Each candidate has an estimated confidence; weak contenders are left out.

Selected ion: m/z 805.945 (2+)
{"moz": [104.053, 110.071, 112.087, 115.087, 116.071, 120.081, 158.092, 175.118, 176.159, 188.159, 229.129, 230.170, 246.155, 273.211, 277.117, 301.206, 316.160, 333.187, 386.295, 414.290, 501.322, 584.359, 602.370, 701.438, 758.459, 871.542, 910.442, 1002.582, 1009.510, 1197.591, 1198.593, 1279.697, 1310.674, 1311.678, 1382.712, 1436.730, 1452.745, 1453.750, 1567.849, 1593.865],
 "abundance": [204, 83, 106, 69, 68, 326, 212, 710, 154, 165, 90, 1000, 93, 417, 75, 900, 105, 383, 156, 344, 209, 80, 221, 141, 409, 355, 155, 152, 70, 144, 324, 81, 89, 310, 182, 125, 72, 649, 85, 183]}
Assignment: [TMT6plex]-ALSTVGLMFESAR [confident]
PTMs: a TMT 6/10/11-plex tag on the N-terminus | Calculated monoisotopic mass: 1609.8701 Da | Bond coverage: 11 of 12 | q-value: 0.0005 | Protein match: VWFA domain-containing protein (NEMVEDRAFT_v1g207953, A7S7E3) | Location: 3219-3231 | Residues whose order the peaks leave open: F9-E10
Peak assignments: 104.05 (imm(M)), 112.09 (imm(R-NH3)), 120.08 (imm(F)), 158.09 (y1-NH3), 175.12 (y1), 229.13 (y2-NH3), 230.17 (intact tag), 246.16 (y2), 273.21 (a1), 277.12 (int FE), 301.21 (b1), 316.16 (y3-NH3), 333.19 (y3), 386.30 (a2), 414.29 (b2), 501.32 (b3), 584.36 (b4-H2O), 602.37 (b4), 701.44 (b5), 758.46 (b6), 871.54 (b7), 910.44 (y8), 1002.58 (b8), 1009.51 (y9), 1197.59 (y11), 1310.67 (y12)

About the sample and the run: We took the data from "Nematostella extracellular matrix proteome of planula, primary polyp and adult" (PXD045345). The biological material was derived from Nematostella vectensis. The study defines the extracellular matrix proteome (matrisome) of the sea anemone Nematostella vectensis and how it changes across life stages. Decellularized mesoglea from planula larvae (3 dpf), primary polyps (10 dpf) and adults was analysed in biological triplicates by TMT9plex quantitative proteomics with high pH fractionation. Recorded for this sample: material: decellularized mesoglea (extracellular matrix). Digestion of the proteins employed trypsin. Measurements were performed with Q Exactive as the instrument.